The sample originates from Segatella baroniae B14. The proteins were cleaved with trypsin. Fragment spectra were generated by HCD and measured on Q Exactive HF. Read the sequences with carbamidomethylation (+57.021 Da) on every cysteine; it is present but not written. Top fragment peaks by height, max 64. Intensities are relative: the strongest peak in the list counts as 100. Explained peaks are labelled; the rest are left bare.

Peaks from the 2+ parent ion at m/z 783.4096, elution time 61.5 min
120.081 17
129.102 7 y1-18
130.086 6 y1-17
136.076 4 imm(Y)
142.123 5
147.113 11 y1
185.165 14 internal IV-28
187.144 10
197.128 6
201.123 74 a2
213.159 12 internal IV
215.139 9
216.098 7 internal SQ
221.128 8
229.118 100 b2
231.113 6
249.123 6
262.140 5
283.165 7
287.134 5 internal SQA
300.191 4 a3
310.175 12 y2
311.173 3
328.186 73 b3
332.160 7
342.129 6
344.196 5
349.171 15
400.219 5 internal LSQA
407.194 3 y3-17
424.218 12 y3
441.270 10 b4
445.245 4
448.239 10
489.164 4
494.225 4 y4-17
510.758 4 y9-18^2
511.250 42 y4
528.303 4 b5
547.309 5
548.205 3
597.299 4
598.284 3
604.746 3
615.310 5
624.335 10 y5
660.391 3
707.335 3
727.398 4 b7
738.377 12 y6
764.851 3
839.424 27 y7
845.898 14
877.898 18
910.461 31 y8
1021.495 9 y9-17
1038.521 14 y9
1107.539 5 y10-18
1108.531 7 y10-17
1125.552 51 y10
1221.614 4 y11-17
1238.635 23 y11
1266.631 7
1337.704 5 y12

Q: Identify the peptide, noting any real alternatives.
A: DIVLSQATNISNYK
Conf.: confident
Alternative assignments: none close

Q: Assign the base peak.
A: m/z 229.118, ion b2, the first 2 residues (DI), charge 1+.

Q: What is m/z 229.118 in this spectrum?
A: The peak at m/z 229.118 is the ion b2, which here means the first 2 residues (DI), charge 1+.